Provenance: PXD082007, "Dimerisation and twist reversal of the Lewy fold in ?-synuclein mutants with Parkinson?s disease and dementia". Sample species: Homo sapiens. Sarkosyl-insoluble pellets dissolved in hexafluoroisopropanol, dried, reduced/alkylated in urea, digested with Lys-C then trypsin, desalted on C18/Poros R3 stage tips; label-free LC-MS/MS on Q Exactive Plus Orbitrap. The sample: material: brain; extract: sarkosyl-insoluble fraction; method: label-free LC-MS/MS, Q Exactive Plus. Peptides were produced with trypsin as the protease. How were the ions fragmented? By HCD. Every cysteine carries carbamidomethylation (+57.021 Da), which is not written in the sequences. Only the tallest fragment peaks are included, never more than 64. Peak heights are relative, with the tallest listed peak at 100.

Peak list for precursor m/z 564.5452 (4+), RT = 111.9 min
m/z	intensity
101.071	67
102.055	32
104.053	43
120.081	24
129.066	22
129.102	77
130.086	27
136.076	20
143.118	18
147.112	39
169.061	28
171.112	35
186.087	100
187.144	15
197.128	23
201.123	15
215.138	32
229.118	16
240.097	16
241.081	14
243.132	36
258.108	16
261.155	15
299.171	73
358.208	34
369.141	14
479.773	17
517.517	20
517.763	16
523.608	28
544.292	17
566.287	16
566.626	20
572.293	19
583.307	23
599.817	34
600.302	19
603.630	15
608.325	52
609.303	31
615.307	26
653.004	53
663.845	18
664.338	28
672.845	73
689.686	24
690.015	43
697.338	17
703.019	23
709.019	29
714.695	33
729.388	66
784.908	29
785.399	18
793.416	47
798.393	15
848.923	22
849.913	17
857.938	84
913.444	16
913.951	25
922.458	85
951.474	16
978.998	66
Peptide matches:
  IGQLEEQLEQEAKERAAANK - near certain, 99%
Modified residues: none; Monoisotopic mass: 2254.1553 Da; Precursor mass error: -1.6 ppm; Intensity explained: 67%; Bonds covered: 13 of 19; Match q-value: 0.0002; Source protein: Myosin-10 (MYH10, P35580); Order not fixed by the main ion series: A12-A18
Fragment matches: {"Q immonium": 101.071, "E immonium": 102.055, "y1-18": 129.102, "y1-17": 130.086, "a2": 143.118, "y1": 147.112, "b2": 171.112, "internal GQ": 186.087, "internal LE-28": 215.138, "internal EQ-18": 240.097, "internal LE": 243.132, "internal EQ": 258.108, "y2": 261.155, "b3": 299.171, "y9(2+)": 479.773, "y10(2+)": 544.292, "y15(3+)": 572.293, "y11-17(2+)": 599.817, "y11(2+)": 608.325, "y16(3+)": 615.307, "y17(3+)": 653.004, "y12-18(2+)": 663.845, "y12-17(2+)": 664.338, "y12(2+)": 672.845, "y19(3+)": 714.695, "y13(2+)": 729.388, "y14-17(2+)": 784.908, "y14(2+)": 793.416, "b7": 798.393, "y15(2+)": 857.938, "y16-17(2+)": 913.951, "y16(2+)": 922.458, "y17(2+)": 978.998}